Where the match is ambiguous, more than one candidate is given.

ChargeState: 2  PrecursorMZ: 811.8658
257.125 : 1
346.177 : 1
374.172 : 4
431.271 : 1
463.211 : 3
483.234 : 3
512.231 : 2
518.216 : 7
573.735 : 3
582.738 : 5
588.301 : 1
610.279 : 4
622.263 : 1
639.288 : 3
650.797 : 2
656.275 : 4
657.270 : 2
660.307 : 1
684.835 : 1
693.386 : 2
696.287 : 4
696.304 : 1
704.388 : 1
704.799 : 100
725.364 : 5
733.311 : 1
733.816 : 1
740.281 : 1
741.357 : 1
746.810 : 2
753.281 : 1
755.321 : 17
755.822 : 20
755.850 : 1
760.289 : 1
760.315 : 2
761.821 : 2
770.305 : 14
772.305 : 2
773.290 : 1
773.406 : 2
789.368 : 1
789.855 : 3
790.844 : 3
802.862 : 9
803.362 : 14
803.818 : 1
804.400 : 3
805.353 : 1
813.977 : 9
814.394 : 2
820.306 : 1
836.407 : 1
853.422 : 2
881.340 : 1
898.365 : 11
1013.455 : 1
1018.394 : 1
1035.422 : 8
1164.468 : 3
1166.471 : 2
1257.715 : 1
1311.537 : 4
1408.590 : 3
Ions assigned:
463.211  y3
610.279  y4
770.305  y5
898.365  y6
1035.422  y7
518.216  y7^2
1164.468  y8
582.738  y8^2
1311.537  y9
656.275  y9^2
1408.590  y10
704.799  y10^2
755.321  y11^2
588.301  b5
725.364  b6
853.422  b7
1013.455  b8
753.281  y5-17
881.340  y6-17
1018.394  y7-17
573.735  y8-18^2
696.287  y10-17^2
746.810  y11-17^2
836.407  b7-17
802.862  precursor-18^2
803.362  precursor-17^2
346.177  int TPF
374.172  int PFE
639.288  int PFEHQ
755.822  y11^2 13C
Rank 1: ITPFEHQC[Carbamidomethyl]FC[Carbamidomethyl]QR
Conf.: high
Elemental formula: C70H103N21O20S2 | Mass error: +2.5 ppm | Cleavages seen: 9 of 11 | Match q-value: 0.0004 | Stretches of unproven order: C10-R12

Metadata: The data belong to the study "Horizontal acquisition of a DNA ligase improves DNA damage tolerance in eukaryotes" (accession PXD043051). This one is from Adineta vaga. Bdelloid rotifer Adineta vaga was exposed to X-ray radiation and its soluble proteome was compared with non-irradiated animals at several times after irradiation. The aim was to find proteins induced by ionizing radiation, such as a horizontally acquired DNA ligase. Sample details: material: whole animal soluble protein extract. Peptides were generated by digestion with trypsin. Mass spectrometer: timsTOF Pro.